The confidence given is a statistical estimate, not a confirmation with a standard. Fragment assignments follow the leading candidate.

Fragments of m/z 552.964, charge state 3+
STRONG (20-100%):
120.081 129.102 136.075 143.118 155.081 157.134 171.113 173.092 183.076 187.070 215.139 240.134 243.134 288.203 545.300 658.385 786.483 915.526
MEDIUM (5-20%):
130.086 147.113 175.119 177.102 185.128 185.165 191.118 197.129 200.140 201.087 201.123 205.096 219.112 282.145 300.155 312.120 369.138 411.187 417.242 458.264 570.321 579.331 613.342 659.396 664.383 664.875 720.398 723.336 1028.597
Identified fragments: {"175.119": "y1", "288.203": "y2", "417.242": "y3", "545.300": "y5", "658.385": "y6", "786.483": "y7", "915.526": "y8", "458.264": "y8++", "1028.597": "y9", "579.331": "y10++", "664.383": "y12++", "201.087": "b2", "570.321": "y10-H2O++", "720.398": "y13-NH3++", "183.076": "b2-H2O", "312.120": "b3-H2O", "369.138": "b4-H2O", "173.092": "a2", "143.118": "int GL-CO", "171.113": "int GL", "187.070": "int EG", "215.139": "int LE-CO", "243.134": "int LE", "282.145": "int EGL-H2O", "300.155": "int EGL"}
Top candidate: EAEGLEIEKIGAELR
Certainty: high
Formula: C71H121N19O26 | Backbone bonds with an ion: 11 of 14 | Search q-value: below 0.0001 | Protein: Ketol-acid reductoisomerase (NADP(+)) (ilvC, Q8DW43) | Residues: 308-322 | Measured neutral mass: 1655.870 Da

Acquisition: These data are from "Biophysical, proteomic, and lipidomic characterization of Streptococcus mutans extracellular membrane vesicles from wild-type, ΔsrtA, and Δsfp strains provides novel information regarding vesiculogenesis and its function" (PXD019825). The analysed material came from Streptococcus mutans serotype C. Conditions of this sample: material: cytoplasmic membrane; medium: Terleckyj defined medium; genotype: srtA deletion. Proteins were subjected to digestion with trypsin. Recorded on Q Exactive HF.